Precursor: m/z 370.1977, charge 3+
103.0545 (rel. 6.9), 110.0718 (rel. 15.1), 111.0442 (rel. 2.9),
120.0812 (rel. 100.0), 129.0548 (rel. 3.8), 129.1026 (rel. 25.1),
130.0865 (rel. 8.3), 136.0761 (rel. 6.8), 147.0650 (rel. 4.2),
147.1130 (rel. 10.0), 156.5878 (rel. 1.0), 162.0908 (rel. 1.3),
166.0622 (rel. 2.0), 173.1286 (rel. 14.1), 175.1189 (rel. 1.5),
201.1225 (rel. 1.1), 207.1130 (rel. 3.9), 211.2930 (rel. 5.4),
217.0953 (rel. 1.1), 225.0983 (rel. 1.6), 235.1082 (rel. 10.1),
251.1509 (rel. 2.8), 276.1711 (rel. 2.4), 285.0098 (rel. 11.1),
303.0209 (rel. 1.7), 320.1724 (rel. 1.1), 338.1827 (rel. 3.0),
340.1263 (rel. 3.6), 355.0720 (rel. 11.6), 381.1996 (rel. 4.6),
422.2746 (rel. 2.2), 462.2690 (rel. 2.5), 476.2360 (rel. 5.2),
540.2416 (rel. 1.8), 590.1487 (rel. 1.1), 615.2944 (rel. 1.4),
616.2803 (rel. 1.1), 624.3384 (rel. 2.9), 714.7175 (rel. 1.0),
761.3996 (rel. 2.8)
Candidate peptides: {"FSIHSDFKK": "99%"}
Mods: none
Calculated mass: 1107.5713 Da
Precursor error: -0.0 ppm
Protein match: Uncharacterized protein YrhO (yrhO, O05405)
Residues: 263-271
Species: Bacillus subtilis
Measured neutral mass: 1107.571 Da
Fragment ions: 147.1130: y1 | 422.2746: y3 | 624.3384: y5 | 761.3996: y6 | 381.1996: y6++ | 235.1082: b2 | 129.1026: y1-H2O | 130.0865: y1-NH3 | 217.0953: b2-H2O | 207.1130: a2 | 173.1286: int. SI-CO | 201.1225: int. SI | 225.0983: int. HS | 251.1509: int. IH | 276.1711: int. FK | 320.1724: int. SIH-H2O | 338.1827: int. SIH | 340.1263: int. HSD | 110.0718: imm. H | 120.0812: imm. F

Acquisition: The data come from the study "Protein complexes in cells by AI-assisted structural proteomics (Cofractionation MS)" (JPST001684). In terms of species, the sample is from Bacillus subtilis subsp. subtilis str. 168. Sample details: strain: 168. Enzyme: trypsin. Analysis was carried out on Q Exactive.